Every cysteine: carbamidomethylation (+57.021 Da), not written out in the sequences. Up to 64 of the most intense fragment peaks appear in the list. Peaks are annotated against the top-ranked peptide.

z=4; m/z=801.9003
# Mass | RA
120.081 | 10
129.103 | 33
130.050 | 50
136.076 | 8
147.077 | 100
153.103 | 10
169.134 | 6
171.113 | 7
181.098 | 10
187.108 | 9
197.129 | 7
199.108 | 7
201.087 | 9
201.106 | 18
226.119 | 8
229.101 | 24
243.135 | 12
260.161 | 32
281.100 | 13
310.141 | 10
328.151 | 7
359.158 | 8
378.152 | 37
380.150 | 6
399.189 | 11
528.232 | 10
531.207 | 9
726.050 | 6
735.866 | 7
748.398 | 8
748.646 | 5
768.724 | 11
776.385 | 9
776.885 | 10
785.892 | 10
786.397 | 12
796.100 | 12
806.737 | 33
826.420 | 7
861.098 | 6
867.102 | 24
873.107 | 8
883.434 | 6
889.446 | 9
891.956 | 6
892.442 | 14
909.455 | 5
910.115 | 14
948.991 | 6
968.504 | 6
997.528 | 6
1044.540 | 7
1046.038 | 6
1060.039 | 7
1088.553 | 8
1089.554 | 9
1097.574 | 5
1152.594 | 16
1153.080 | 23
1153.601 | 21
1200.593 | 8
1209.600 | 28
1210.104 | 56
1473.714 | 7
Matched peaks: 130.05 y1-NH3, 147.08 y1, 226.12 b2-H2O, 243.14 y2-NH3, 260.16 y2, 310.14 PTE-H2O internal, 328.15 PTE internal, 359.16 b3, 399.19 PTEA internal, 528.23 PTEAE internal, 531.21 b5, 768.72 b22 3+, 806.74 b23 3+, 1060.04 b20 2+, 1088.55 b21 2+, 1200.59 b23-H2O 2+, 1209.60 b23 2+, 1210.10 b23 2+ 13C
Proposed peptide: DKDGDGTITTKELGTVMRSLGQNPTEAELQ - 90%
Theoretical neutral mass: 3203.5616 Da
Mass error: +3.3 ppm
Intensity explained: 45%
Bond coverage: 8 of 29
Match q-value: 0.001
Source protein: Calmodulin isoform X1 (LOC113505800, A0A7E5WVW2)
Position in protein: 25-54
Taxon: Trichoplusia ni
Order not fixed by the main ion series: D1-D3, G4-D5, G6-L20, P24-E28

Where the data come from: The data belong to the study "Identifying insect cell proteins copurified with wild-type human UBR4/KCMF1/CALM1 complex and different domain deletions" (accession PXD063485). The sample was prepared from Trichoplusia ni. Recorded for this sample: strain: High Five cells; material: purified recombinant human UBR4/KCMF1/CALM1 complex with copurified insect proteins; extract: HisTrap affinity and size-exclusion purification. Enzymatic digestion was performed using Asp-N. For these measurements the instrument was Orbitrap Exploris 480 and fragmentation was done by HCD.